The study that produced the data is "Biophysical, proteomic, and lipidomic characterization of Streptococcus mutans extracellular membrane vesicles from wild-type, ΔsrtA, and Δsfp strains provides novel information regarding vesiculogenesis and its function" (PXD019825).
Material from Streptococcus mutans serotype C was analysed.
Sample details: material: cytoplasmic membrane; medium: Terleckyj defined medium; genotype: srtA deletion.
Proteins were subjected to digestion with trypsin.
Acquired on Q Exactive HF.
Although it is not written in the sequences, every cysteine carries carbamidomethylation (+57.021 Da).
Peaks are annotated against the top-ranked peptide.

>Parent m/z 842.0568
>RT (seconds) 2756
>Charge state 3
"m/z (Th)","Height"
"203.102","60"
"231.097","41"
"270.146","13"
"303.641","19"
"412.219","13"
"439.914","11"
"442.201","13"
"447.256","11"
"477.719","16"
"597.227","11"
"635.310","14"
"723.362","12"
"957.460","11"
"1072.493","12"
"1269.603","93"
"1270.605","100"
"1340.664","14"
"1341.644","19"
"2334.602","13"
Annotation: a2 (203.102), b2 (231.097), int PAT (270.146), int PATAA (412.219), y4 (447.256), y11^2 (635.310), y6 (723.362), y8 (957.460), y11 (1269.603), y11 isotope (1270.605), y12 (1340.664)
Suggested sequence: TEPATAAENNNAAPTNSFFEKDGK
Assignment confidence: 0.90
Molecular formula: C107H162N30O41 | Precursor mass error: -1.1 ppm | Source protein: Glucan-binding protein A (gbpA, A0A060N4E7) | Residues: 146-169